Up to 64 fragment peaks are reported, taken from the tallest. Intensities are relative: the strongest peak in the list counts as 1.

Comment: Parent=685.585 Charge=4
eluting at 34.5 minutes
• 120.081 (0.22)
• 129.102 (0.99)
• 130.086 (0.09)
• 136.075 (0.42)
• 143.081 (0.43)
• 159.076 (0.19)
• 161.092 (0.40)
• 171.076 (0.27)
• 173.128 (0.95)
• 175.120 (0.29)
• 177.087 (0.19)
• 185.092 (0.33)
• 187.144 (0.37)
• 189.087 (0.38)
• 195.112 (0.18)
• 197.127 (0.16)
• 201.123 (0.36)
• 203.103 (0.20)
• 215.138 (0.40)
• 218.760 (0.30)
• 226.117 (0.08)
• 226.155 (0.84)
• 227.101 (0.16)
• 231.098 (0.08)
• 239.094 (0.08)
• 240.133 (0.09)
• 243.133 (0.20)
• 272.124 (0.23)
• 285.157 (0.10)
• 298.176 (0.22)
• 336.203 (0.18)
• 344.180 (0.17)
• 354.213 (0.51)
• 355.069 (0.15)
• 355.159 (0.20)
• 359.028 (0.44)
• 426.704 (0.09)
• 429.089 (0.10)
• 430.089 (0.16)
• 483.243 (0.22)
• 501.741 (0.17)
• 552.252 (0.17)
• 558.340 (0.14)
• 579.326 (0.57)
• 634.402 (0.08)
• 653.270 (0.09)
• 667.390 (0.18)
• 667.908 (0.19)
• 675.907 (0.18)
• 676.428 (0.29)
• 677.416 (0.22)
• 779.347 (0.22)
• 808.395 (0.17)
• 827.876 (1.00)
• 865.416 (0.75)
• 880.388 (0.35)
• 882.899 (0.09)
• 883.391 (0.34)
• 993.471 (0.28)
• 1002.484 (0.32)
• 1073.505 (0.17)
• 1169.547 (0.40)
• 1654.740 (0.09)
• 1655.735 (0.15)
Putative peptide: STTTIEVPKQPPEEEAHGGGDYGLAR - 0.90
Modifications: none
Chemical formula: C117H183N33O43
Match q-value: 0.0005
Stretches of unproven order: S1-T2, T3-Q10, P12-E15, G19-D21, Y22-A25
Fragment matches:
y16++: 827.876
y9: 865.416
y5: 579.326
PKQ internal: 354.213
Y immonium: 136.075
a2: 161.092
b2: 189.087
y17-NH3++: 883.391
y10: 1002.484
y1: 175.120
b2-H2O: 171.076
b3-H2O: 272.124
y15++: 779.347
y16+++: 552.252
y10++: 501.741
TIE internal: 344.180
y8: 808.395
y11: 1073.505
y16 isotope: 1655.735
y16: 1654.740
y17-H2O++: 882.899

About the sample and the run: The proteins underwent trypsin digestion. Spectra were acquired by HCD fragmentation; the instrument was Q Exactive.